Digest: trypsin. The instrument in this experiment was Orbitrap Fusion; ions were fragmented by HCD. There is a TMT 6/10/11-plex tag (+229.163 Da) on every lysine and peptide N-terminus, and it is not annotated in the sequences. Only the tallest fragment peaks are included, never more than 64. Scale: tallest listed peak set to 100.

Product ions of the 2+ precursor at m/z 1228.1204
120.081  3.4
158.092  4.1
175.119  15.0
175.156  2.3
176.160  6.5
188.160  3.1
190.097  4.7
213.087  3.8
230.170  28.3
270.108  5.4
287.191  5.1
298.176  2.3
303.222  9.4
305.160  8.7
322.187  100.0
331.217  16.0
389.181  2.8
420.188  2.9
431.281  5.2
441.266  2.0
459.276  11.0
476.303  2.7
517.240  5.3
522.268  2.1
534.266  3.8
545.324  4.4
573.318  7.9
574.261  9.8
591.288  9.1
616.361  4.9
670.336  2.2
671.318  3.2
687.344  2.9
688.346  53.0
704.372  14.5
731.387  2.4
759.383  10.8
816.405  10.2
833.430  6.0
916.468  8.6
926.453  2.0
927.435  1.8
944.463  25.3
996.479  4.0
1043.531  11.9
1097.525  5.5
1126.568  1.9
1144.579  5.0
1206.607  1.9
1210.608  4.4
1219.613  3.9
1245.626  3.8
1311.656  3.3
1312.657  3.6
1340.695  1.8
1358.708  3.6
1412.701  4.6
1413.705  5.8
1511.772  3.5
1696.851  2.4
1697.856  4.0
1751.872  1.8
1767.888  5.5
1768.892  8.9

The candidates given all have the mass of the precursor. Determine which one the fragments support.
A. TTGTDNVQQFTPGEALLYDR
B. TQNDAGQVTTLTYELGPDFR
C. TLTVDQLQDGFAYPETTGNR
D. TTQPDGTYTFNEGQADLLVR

B (TQNDAGQVTTLTYELGPDFR). Matching the b and y ions to the spectrum gives 2 for A, 25 for B, 2 for C and 2 for D.

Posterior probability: 99%
Peaks accounted for: [(322.187, "y2"), (688.346, "b4"), (230.170, "cleaved tag"), (944.463, "b7"), (331.217, "b1"), (175.119, "y1"), (704.372, "y6"), (1043.531, "b8"), (459.276, "b2"), (759.383, "b5"), (816.405, "b6"), (574.261, "y5-17"), (303.222, "a1"), (591.288, "y5"), (1768.892, "y16+i"), (305.160, "y2-17"), (916.468, "a7"), (573.318, "b3"), (1413.705, "y12+i"), (1767.888, "y16"), (1097.525, "y9"), (270.108, "internal GPD"), (517.240, "y4-17"), (431.281, "a2"), (1144.579, "b9"), (1412.701, "y12"), (1210.608, "y10"), (545.324, "a3"), (158.092, "y1-17"), (996.479, "y8"), (1697.856, "y15+i"), (1219.613, "precursor-17(2+)"), (213.087, "internal PD"), (534.266, "y4"), (1245.626, "b10"), (1358.708, "b11"), (1312.657, "y11+i"), (1511.772, "y13"), (120.081, "imm. F"), (1311.656, "y11"), (671.318, "b4-17"), (420.188, "y3-17"), (687.344, "y6-17"), (1696.851, "y15"), (731.387, "a5"), (670.336, "b4-18"), (441.266, "b2-18"), (926.453, "b7-18"), (1126.568, "b9-18"), (1340.695, "b11-18"), (927.435, "b7-17"), (1751.872, "b14")]